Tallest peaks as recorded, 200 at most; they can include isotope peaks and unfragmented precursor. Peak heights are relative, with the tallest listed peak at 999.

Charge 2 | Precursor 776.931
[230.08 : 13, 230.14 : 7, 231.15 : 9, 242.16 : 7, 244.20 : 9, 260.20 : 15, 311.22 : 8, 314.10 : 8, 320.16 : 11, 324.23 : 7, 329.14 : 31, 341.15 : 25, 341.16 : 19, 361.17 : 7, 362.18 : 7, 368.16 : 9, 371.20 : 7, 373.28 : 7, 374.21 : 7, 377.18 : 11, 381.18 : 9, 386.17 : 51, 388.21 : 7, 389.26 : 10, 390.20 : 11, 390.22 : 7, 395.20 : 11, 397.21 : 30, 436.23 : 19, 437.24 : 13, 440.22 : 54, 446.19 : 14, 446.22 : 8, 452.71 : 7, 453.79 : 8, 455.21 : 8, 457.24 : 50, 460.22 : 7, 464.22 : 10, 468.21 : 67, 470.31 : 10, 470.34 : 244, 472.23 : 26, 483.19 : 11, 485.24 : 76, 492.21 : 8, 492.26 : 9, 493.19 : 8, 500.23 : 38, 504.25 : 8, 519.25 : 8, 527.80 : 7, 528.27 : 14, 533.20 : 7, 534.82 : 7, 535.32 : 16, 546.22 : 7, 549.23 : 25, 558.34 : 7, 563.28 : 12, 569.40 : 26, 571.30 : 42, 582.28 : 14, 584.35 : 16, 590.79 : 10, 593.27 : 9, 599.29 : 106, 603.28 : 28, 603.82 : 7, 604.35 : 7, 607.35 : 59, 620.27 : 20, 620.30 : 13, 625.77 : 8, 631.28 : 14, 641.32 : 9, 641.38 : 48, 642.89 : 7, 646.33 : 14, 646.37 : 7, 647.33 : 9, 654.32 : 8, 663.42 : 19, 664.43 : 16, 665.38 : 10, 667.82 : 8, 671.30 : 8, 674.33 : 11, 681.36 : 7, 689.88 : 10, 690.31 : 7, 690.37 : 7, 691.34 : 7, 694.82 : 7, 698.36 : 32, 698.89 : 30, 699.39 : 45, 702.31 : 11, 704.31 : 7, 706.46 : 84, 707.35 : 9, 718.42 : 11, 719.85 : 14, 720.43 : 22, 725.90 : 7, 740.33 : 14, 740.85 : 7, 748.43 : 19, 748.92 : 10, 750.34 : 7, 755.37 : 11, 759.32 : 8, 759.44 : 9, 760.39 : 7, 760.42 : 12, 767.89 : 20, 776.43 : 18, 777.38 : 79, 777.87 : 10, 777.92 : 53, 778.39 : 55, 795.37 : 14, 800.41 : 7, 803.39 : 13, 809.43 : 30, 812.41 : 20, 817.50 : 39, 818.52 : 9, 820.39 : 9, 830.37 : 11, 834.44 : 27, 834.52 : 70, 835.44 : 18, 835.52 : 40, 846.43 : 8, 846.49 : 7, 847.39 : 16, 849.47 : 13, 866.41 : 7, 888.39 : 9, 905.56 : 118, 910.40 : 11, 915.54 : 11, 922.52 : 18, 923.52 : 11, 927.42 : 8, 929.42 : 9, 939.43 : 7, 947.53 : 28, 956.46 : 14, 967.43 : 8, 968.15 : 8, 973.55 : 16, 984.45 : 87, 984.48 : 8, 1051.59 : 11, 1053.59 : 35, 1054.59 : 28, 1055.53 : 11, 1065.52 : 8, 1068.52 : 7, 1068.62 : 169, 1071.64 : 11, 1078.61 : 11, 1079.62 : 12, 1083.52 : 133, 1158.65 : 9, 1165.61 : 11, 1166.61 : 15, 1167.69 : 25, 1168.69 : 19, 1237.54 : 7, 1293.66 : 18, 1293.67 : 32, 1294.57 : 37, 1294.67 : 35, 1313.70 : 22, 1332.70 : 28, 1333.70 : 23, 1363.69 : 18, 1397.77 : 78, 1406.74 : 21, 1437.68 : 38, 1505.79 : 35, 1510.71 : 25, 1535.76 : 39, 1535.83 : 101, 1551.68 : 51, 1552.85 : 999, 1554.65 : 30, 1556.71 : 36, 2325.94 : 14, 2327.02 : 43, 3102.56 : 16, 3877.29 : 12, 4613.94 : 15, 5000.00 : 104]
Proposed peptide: GVDNVYAQHVPLIK
Match probability: 0.99
Not ruled out: none close
Formula: C71H113N19O20
Explained intensity: 51%
Backbone bonds with an ion: 13 of 13
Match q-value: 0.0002
Neutral mass: 1551.847 Da
Assignments:
m/z 260.20: y2
m/z 329.14: int. VDN
m/z 368.16: b4-H2O
m/z 373.28: y3
m/z 377.18: int. NVY
m/z 386.17: b4
m/z 436.23: int. AQHV
m/z 457.24: a5
m/z 468.21: b5-NH3
m/z 470.34: y4
m/z 485.24: b5
m/z 492.21: int. DNVY
m/z 500.23: int. YAQH
m/z 534.82: y9++
m/z 569.40: y5
m/z 582.28: b11-NH3++
m/z 584.35: y10++
m/z 590.79: b11++
m/z 631.28: b6-NH3
m/z 641.38: y11++
m/z 689.88: y12-H2O++
m/z 698.89: y12++
m/z 699.39: y12++ 13C
m/z 702.31: b7-NH3
m/z 706.46: y6
m/z 748.43: y13++
m/z 817.50: y7-NH3
m/z 830.37: b8-NH3
m/z 834.52: y7
m/z 835.52: y7 13C
m/z 847.39: b8
m/z 905.56: y8
m/z 956.46: a9
m/z 967.43: b9-NH3
m/z 984.45: b9
m/z 1051.59: y9-NH3
m/z 1055.53: a10
m/z 1065.52: b10-H2O
m/z 1068.62: y9
m/z 1083.52: b10
m/z 1167.69: y10
m/z 1168.69: y10 13C
m/z 1293.66: b12
m/z 1406.74: b13
m/z 1552.85: parent

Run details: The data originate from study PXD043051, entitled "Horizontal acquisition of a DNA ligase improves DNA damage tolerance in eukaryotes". The sample material stems from Adineta vaga. Bdelloid rotifer Adineta vaga was exposed to X-ray radiation and its soluble proteome was compared with non-irradiated animals at several times after irradiation. The aim was to find proteins induced by ionizing radiation, such as a horizontally acquired DNA ligase. Conditions of this sample: material: whole animal soluble protein extract. The enzyme used for digestion was trypsin. The mass spectrometer used for acquisition was timsTOF Pro.